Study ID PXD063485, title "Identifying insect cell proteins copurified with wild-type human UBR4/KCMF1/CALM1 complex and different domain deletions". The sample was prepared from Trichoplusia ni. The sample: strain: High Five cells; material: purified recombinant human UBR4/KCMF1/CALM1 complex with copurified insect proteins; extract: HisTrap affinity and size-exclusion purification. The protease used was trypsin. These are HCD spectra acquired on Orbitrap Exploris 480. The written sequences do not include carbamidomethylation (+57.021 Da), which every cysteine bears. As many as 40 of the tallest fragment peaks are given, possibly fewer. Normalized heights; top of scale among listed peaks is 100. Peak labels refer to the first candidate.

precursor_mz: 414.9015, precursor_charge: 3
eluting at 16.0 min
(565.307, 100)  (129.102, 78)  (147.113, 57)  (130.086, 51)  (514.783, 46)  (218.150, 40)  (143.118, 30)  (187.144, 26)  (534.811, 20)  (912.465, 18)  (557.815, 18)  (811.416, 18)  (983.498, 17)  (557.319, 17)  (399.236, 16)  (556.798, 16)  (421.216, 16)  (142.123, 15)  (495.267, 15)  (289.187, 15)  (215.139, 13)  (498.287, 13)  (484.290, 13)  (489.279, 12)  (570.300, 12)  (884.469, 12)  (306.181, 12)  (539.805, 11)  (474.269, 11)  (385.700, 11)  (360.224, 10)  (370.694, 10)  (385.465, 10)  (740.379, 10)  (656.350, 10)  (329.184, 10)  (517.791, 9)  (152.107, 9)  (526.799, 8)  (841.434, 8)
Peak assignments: {"129.102": "y1-H2O+", "130.086": "y1-NH3+", "147.113": "y1+", "187.144": "a2+", "215.139": "b2+", "218.150": "y2+", "289.187": "y3+", "360.224": "y4+", "474.269": "y5+", "514.783": "y10++", "556.798": "y11-NH3++", "565.307": "y11++"}
Proposed peptides: {"LTARQQANAAAK": "high, 99%"}
PTMs: none
Formula: C51H91N19O17
Monoisotopic mass: 1241.6840 Da
Cleavages seen: 7 of 11
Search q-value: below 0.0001
Measured neutral mass: 1241.683 Da
Order not fixed by the main ion series: A3-A7